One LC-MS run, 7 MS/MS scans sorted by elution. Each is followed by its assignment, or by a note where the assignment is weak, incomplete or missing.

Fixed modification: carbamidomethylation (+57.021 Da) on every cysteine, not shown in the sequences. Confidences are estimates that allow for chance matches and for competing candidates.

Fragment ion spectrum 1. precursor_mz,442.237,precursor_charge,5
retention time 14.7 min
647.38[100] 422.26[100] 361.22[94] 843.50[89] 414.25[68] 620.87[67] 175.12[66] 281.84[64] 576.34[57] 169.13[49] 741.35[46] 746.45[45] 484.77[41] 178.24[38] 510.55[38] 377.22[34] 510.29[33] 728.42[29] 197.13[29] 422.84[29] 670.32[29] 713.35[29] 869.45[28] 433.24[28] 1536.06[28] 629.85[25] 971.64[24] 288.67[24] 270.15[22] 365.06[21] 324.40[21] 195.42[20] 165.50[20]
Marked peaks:
175.12,y1 +R
361.22,y3 +SV
576.34,y5 +SK
288.67,y5(2+)
647.38,y6 +A
746.45,y7 +V
843.50,y8 +P
422.26,y8(2+)
281.84,y8(3+)
620.87,y12(2+)
414.25,y12(3+)
741.35,b7-98
869.45,b8-98
169.13,int. PV-28
197.13,int. PV
270.15,int. PAT
Putative peptide: ADSRES[Phospho]LKPATKPVASKSVR
Assignment confidence: uncertain, 50%
Competing matches: ADS[Phospho]RESLKPATKPVASKSVR (uncertain, 40%)
These differ only in where the modification sits.

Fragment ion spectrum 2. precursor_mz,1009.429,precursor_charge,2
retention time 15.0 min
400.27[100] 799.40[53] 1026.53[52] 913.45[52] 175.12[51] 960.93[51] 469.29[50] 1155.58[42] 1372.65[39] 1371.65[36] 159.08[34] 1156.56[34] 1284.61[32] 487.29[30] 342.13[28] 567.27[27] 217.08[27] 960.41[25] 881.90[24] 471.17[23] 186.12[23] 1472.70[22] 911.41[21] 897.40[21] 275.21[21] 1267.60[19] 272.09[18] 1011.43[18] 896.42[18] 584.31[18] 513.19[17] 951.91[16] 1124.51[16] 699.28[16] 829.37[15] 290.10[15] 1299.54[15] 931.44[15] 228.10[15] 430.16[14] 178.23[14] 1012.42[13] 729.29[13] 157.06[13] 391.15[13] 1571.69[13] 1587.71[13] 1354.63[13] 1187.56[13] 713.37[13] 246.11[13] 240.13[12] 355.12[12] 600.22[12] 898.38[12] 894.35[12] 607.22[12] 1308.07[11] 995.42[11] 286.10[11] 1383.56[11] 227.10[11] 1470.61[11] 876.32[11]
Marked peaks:
175.12,y1 +R
400.27,y3 +PK
567.27,y4 +S[Phospho]
897.40,y7 +SQD
1011.43,y8 +N
1124.51,y9 +L
159.08,b2 +SA
246.11,b3 +S
894.35,b9
469.29,y4-98
584.31,y5-98
799.40,y7-98
913.45,y8-98
1026.53,y9-98
1155.58,y10-98
1284.61,y11-98
1371.65,y12-98
1472.70,y13-98
1587.71,y14-98
228.10,b3-18
430.16,b5-18
876.32,b9-18
960.41,precursor-98(2+)
217.08,int. DT
272.09,int. SSD-18
290.10,int. SSD
391.15,int. SSDT
1372.65,y12-98 isotope
Putative peptide: SASSDTSEELNSQDS[Phospho]PKR
Assignment confidence: probable, 90%

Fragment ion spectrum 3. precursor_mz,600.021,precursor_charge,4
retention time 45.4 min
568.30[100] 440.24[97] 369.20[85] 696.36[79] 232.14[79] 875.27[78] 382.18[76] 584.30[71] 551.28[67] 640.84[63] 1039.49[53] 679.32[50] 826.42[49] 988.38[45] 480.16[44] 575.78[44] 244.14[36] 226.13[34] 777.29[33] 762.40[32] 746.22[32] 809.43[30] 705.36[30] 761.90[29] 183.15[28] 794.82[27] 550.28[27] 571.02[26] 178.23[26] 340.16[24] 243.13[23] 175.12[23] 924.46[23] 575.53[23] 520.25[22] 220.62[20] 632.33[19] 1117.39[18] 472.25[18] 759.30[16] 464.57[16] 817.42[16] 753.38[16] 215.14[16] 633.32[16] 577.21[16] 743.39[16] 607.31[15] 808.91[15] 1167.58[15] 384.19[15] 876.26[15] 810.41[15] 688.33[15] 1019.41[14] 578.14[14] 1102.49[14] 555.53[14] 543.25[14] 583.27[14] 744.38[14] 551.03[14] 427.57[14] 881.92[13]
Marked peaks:
175.12,y1 +R
232.14,y2 +G
369.20,y3 +H
440.24,y4 +A
220.62,y4(2+)
568.30,y5 +Q
696.36,y6 +Q
809.43,y7 +L
924.46,y8 +D
1039.49,y9 +D
520.25,y9(2+)
1167.58,y10 +K
584.30,y10(2+)
640.84,y11(2+) +L
427.57,y11(3+)
705.36,y12(2+) +E
761.90,y13(2+) +L
826.42,y14(2+) +E
551.28,y14(3+)
607.31,y16(3+) +PA
244.14,b2 +RS
578.14,b4 +S[Phospho]S[Phospho]
746.22,b6 +PA
875.27,b7 +E
1117.39,b9 +LE
794.82,b13(2+)
679.32,y6-17
340.16,y6-17(2+)
575.78,y10-17(2+)
632.33,y11-17(2+)
753.38,y13-17(2+)
817.42,y14-18(2+)
226.13,b2-18
480.16,b4-98
577.21,b5-98
777.29,b7-98
1019.41,b9-98
575.53,precursor-98(4+)
215.14,int. EL-28
243.13,int. EL
762.40,y13(2+) isotope
Putative peptide: RSS[Phospho]S[Phospho]PAELELKDDLQQAHGR
Assignment confidence: favoured, 65%
Competing matches: RS[Phospho]SS[Phospho]PAELELKDDLQQAHGR (outside chance, 20%); RS[Phospho]S[Phospho]SPAELELKDDLQQAHGR (outside chance, 15%)
These differ only in where the modification sits.

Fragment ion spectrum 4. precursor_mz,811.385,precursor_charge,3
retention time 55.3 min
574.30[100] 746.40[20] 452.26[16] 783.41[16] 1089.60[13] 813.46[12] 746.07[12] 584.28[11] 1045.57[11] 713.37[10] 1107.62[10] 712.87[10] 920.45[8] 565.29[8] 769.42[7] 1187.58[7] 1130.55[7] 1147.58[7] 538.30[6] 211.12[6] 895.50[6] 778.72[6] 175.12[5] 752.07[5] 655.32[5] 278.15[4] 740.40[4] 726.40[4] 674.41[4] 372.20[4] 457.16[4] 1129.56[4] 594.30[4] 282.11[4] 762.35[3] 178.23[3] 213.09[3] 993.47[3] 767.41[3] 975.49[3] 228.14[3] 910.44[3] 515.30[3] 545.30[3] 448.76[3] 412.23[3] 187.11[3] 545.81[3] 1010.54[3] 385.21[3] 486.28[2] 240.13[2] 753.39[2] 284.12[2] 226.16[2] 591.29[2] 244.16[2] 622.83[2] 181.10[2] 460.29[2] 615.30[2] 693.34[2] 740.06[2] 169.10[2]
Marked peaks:
175.12,y1 +R
910.44,y8
228.14,b2 +AR
452.26,b8(2+)
1147.58,b10 +ED
574.30,b10(2+)
622.83,b11(2+) +P
515.30,y5-98
993.47,y9-98
1187.58,y11-98
594.30,y11-98(2+)
211.12,b2-17
674.41,b6-17
1129.56,b10-18
1130.55,b10-17
565.29,b10-18(2+)
712.87,b13-98(2+)
778.72,precursor-98(3+)
213.09,int. PD
457.16,int. PDED
713.37,b13-98(2+) isotope
Putative peptide: ARPRPLPDEDPPT[Phospho]PSIASLS[Phospho]R
Assignment confidence: uncertain, 40%
Competing matches: ARPRPLPDEDPPT[Phospho]PSIAS[Phospho]LSR (uncertain, 40%); ARPRPLPDEDPPT[Phospho]PS[Phospho]IASLSR (outside chance, 5%)
These differ only in where the modification sits.

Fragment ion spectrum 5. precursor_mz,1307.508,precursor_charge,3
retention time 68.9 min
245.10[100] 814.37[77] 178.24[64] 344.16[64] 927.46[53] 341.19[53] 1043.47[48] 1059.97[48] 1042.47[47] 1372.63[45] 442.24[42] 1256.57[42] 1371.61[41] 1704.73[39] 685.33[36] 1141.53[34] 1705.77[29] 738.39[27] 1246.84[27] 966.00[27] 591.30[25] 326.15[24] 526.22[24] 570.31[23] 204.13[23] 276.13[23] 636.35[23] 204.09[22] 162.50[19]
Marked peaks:
204.13,y2 +GK
341.19,y3 +H
442.24,y4 +T
570.31,y5 +Q
685.33,y6 +D
814.37,y7 +E
927.46,y8 +I
1042.47,y9 +D
1141.53,y10 +V
1256.57,y11 +D
1371.61,y12 +D
526.22,b5
245.10,int. PM[Oxidation]
276.13,int. FQ
344.16,int. PM[Oxidation]V
1043.47,y9 isotope
Putative peptide: GPQQDS[Phospho]DS[Phospho]DDGEALGGNPM[Oxidation]VAGFQDDVDIEDQTHGK
Assignment confidence: probable, 90%

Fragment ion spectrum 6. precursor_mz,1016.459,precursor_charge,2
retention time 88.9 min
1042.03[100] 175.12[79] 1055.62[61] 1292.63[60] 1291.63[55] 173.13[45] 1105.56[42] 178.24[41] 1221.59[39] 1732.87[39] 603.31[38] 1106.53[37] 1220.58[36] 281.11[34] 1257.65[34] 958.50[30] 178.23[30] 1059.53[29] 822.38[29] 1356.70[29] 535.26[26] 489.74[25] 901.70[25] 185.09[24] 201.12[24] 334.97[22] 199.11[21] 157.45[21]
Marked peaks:
175.12,y1 +R
603.31,y5
958.50,y8 +NQL
1105.56,y9 +F
1220.58,y10 +D
1291.63,y11 +A
1221.59,y10 isotope
1292.63,y11 isotope
Putative peptide: SSLSS[Phospho]AQADFNQLAELDR
Assignment confidence: outside chance, 25%
Competing matches: S[Phospho]SLSSAQADFNQLAELDR (outside chance, 25%); SSLS[Phospho]SAQADFNQLAELDR (outside chance, 25%); SS[Phospho]LSSAQADFNQLAELDR (outside chance, 10%)
These differ only in where the modification sits.

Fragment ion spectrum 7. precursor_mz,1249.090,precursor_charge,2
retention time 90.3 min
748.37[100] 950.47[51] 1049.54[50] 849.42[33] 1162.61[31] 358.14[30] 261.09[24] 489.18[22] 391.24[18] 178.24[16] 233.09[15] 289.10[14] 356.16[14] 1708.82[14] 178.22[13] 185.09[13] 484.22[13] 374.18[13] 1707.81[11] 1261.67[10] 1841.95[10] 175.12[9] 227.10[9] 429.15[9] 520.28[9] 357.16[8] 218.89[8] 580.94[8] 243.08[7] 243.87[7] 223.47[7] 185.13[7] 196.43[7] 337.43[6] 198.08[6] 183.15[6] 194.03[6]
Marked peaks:
391.24,y3 +MLK
520.28,y4 +E
748.37,y6 +PM
849.42,y7 +T
950.47,y8 +T
1049.54,y9 +V
1162.61,y10 +I
1261.67,y11 +V
261.09,b2 +EM
374.18,b3 +L
243.08,b2-18
356.16,b3-18
484.22,b5-18
233.09,a2
185.13,int. LA
289.10,int. CQ
358.14,int. PME
489.18,int. PMEM
Putative peptide: EMLAGCGAGTCQVIVTTPMEMLK
Assignment confidence: probable, 90%

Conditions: Sample species: Mus musculus. Conditions of this sample: strain: C57; material: sensorimotor cortex homogenate; treatment: alpha-synuclein preformed fibrils; time: 3 months post-injection; extract: phosphopeptide enrichment (PolyMAC). Digested with trypsin. Fragmentation by HCD; spectra measured on Orbitrap Fusion Lumos.